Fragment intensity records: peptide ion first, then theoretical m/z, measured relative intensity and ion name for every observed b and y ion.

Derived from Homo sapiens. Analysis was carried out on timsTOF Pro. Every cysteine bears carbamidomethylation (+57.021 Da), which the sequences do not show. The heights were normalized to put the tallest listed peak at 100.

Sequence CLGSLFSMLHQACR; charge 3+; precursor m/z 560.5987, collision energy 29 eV
501.734[100] y8++
575.268[93] y9++
534.245[86] y4
336.156[84] y5++
331.143[70] b3
671.304[69] y5
703.837[67] y12++
406.187[58] y3
274.122[50] b2
392.698[50] y6++
531.260[50] b5
1002.461[49] y8
631.810[48] y10++
678.328[43] b6
1149.529[42] y9
458.218[40] y7++
915.429[38] y7
784.388[20] y6
335.150[12] y2
673.323[11] b12++
1262.613[10] y10

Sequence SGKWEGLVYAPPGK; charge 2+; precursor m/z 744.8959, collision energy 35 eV
398.240[100] y4
758.383[32] b7
273.156[31] b3
469.277[26] y5
301.187[23] y3
901.514[23] y9
632.340[23] y6
459.235[18] b4
588.278[13] b5
1091.552[10] b10
1188.605[9] b11
857.452[9] b8
1216.636[9] y11
1285.658[8] b12
844.493[5] y8
1020.515[5] b9
1030.557[4] y10
731.409[4] y7

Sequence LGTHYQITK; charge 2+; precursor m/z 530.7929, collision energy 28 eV
361.245[100] y3
572.283[97] b5
652.366[81] y5
489.303[67] y4
409.219[60] b4
700.341[54] b6
947.495[52] y8
914.473[36] b8
248.160[21] y2

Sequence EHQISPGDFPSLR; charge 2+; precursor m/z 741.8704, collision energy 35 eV
595.283[100] b5
975.489[96] y9
395.167[91] b3
472.288[70] y4
734.383[68] y6
864.385[68] b8
619.356[64] y5
1216.632[61] y11
508.251[58] b4
1088.573[58] y10
375.235[43] y3
267.109[34] b2
888.457[30] y8
749.358[24] b7
1011.453[12] b9

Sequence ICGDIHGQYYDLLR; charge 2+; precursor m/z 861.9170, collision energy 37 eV
559.254[100] b5
842.441[78] y6
401.287[72] y3
446.170[64] b4
1027.521[58] y8
516.314[49] y4
1322.547[30] b11
1449.712[30] y12
679.377[28] y5
1548.715[15] b13
696.313[13] b6

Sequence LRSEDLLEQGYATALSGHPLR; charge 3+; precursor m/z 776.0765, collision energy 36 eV
750.384[100] y14++
956.505[88] b8
971.487[86] b18++
476.272[77] y9++
425.748[71] y8++
579.336[66] y5
601.294[64] b5
850.489[62] y8
827.462[61] b7
478.756[57] b8++
385.256[56] y3
774.389[55] b14++
666.368[53] y6
951.537[45] y9
621.833[43] y12++
1084.563[43] b9
593.322[39] y11++
542.785[34] b9++
1476.733[34] b13
486.267[27] b4
522.315[27] y4
1022.574[26] y10
571.296[22] b10++
1076.555[22] b20++
1185.637[22] y11
738.870[21] b13++
1141.585[21] b10
1304.648[20] b11
1370.718[20] y13
1547.770[19] b14
1242.659[14] y12
714.378[13] b6
779.452[13] y7
1375.685[10] b12